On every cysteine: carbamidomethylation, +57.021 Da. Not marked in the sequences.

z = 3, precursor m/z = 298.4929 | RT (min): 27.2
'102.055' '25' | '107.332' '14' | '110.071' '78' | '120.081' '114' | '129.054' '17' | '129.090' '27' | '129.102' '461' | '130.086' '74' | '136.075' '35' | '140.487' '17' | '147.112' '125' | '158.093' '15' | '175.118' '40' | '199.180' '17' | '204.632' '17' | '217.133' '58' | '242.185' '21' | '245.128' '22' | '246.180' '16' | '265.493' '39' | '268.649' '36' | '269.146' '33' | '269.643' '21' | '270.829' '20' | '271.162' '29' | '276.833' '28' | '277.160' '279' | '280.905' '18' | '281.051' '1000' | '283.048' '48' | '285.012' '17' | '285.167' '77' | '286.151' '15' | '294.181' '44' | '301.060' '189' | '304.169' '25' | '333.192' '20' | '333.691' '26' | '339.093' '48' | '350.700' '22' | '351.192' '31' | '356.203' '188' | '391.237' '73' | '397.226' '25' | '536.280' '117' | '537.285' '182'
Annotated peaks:
- 129.102: y1-H2O
- 277.160: parent-CH4SO+++
- 356.203: b3
- 147.112: y1
- 120.081: imm F
- 285.167: b2
- 130.086: y1-NH3
- 391.237: y3
- 294.181: y2
What it could be:
1. RQAM[Oxidation]PFK (99%)
Modified residues: oxidation on M4
Molecular formula: C39H64N12O10S
Theoretical neutral mass: 892.4589 Da
Precursor mass error: -2.3 ppm
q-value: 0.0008
From protein: Large ribosomal subunit protein eL14 (Rpl14, A0A8C2L675)
Organism: Cricetulus griseus

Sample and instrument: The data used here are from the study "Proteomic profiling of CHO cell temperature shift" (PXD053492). Organism of origin: Cricetulus griseus. Experimental condition: strain: CHO-K1 (monoclonal antibody producing); material: cells; medium: SFM-II; treatment: temperature shift to 31 °C. The proteins underwent trypsin digestion. How were the spectra acquired? On Orbitrap Eclipse, using HCD.